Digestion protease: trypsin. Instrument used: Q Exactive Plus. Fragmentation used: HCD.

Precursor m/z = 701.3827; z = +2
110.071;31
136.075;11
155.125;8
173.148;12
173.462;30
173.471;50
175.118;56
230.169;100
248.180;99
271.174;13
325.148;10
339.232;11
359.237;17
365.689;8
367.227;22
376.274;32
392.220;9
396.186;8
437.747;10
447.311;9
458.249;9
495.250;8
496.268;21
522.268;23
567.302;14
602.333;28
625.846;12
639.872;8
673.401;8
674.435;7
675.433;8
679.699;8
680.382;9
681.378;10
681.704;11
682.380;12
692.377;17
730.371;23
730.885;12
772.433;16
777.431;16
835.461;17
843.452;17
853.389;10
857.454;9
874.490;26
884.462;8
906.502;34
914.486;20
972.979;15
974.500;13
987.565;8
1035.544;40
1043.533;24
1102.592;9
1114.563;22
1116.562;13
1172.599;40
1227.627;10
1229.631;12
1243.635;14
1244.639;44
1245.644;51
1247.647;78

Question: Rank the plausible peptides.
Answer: [TMT6plex]-HEAYLAEAIR
ID confidence: very likely

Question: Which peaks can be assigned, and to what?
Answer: 175.118: y1, 359.237: y3, 835.461: y7, 906.502: y8, 1035.544: y9, 367.227: b1, 496.268: b2, 567.302: b3, 730.371: b4, 843.452: b5, 914.486: b6, 1043.533: b7, 522.268: b7++, 1114.563: b8, 271.174: y2-NH3, 339.232: a1, 692.377: precursor-H2O++, 110.071: Imm-H, 136.075: Imm-Y, 230.169: tag ion

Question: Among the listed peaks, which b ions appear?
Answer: b1, b2, b3, b4, b5, b6, b7 and b8.